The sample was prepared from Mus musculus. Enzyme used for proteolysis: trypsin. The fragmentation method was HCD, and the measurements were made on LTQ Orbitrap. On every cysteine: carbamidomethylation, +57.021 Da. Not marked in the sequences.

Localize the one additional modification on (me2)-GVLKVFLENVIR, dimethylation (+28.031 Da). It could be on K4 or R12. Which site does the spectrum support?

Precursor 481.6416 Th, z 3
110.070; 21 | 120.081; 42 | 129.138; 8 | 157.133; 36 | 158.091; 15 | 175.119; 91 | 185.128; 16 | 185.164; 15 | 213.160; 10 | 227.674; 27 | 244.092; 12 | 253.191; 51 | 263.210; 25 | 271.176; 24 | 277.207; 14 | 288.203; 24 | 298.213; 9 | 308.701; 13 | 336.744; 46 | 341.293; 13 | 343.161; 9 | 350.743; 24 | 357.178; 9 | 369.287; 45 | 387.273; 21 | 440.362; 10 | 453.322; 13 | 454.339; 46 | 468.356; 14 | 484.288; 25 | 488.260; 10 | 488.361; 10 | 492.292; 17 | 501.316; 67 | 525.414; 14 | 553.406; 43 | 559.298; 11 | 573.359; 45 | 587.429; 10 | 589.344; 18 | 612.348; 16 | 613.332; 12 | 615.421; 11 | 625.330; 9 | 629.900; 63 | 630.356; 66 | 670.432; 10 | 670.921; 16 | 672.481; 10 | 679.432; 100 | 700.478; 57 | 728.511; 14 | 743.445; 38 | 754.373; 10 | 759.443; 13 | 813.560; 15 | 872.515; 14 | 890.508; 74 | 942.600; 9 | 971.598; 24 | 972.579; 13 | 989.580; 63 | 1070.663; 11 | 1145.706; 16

K4 accounts for y1+ at 175.119, y4+ at 501.316 and y7+ at 890.508, which R12 cannot do. Answer: K4 ((me2)-GVLK(me2)VFLENVIR).

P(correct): 0.90
Identified fragments:
y11++	679.432
y1+	175.119
y7+	890.508
y4+	501.316
y5+	630.356
y10++	629.900
y8+	989.580
b6+	700.478
b4+	454.339
y9++	573.359
int. VLK(me2)	369.287
b5+	553.406
immonium F	120.081
y6+	743.445
a2+	157.133
b4++	227.674
y4-NH3+	484.288
y2-NH3+	271.176
y2+	288.203
b6++	350.743
y3+	387.273
y9+	1145.706
y11-NH3++	670.921
y5-H2O+	612.348
b2+	185.128
y1-NH3+	158.091
int. VL-CO	185.164
b7+	813.560
b5++	277.207
a5+	525.414
int. VLK(me2)V	468.356
int. EN	244.092
y5-NH3+	613.332
a6+	672.481
y11-H2O++	670.432
int. VL	213.160
b3+	298.213
int. LEN	357.178
b8+	942.600
int. ENV	343.161